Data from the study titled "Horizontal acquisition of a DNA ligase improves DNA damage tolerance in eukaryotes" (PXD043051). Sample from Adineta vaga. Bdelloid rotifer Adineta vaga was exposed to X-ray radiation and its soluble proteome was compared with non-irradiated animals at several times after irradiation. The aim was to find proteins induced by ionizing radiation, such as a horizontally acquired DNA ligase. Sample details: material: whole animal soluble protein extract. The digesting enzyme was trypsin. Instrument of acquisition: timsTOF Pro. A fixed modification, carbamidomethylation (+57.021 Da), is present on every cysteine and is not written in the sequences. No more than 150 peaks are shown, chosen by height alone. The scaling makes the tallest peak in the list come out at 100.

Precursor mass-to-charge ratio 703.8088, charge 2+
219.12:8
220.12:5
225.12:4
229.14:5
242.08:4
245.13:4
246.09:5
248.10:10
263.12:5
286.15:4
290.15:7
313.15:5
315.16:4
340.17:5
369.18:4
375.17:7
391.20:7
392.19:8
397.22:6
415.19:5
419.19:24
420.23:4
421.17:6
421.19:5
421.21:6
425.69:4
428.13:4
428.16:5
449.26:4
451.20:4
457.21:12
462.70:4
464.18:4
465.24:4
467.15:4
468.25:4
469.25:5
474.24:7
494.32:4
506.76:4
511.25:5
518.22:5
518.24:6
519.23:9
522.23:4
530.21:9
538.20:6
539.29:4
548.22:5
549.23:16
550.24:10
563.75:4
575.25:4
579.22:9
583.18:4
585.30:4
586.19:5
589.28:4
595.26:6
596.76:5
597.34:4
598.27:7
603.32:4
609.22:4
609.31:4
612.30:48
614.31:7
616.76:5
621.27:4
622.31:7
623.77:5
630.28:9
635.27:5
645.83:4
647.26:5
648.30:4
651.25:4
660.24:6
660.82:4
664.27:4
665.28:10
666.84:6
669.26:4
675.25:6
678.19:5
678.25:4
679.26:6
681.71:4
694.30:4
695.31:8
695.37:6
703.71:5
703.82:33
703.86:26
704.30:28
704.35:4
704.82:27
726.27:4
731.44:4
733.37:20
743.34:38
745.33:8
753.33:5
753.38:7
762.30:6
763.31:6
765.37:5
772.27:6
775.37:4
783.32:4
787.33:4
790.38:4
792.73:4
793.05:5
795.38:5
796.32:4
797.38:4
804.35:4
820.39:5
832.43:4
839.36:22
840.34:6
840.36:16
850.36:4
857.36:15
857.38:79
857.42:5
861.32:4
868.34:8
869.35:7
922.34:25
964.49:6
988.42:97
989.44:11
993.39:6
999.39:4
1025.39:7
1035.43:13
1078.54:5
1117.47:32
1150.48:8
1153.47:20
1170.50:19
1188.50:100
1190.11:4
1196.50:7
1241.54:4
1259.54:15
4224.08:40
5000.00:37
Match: FAAEMNMTNSYK
Assignment confidence: 99%
Modifications: none
Formula: C60H91N15O20S2
Theoretical neutral mass: 1405.6006 Da
Bond coverage: 8 of 11
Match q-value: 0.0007
Marked peaks: [(1188.50, "y10"), (988.42, "y8"), (857.38, "y7"), (612.30, "y5"), (743.34, "y6"), (1117.47, "y9"), (419.19, "b4"), (839.36, "y7-H2O"), (1170.50, "y10-H2O"), (840.36, "y7-H2O isotope"), (1259.54, "y11"), (630.28, "y11++"), (391.20, "a4"), (993.39, "b9-NH3"), (511.25, "y4"), (246.09, "MN internal"), (621.27, "y11-H2O++"), (664.27, "b6"), (1241.54, "y11-H2O")]